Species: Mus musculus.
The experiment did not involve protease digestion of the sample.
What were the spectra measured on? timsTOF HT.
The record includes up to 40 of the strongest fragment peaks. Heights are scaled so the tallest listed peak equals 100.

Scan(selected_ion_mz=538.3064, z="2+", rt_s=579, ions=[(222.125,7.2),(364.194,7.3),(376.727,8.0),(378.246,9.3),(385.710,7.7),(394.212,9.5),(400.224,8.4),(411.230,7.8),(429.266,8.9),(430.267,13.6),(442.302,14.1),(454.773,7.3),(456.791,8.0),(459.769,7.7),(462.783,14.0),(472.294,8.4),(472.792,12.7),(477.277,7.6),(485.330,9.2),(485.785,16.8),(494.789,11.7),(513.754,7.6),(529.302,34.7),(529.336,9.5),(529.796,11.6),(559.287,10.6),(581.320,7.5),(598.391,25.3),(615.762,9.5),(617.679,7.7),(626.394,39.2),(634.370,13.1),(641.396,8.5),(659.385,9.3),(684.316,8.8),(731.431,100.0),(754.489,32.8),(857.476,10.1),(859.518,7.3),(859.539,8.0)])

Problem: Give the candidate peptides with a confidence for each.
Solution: SEKPSKSLLS - almost certain, 99%

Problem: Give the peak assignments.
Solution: [(430.27, "y8^2"), (442.30, "int(KSLL)"), (485.79, "b9^2"), (494.79, "y9^2"), (529.30, "prec-18^2"), (529.34, "y5-18"), (529.80, "prec-17^2"), (731.43, "y7"), (857.48, "b8"), (859.52, "y8")]

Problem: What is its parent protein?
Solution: Zinc finger RNA-binding protein (Zfr, O88532), residues 813 to 822.

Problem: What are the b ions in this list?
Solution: b8 and b9.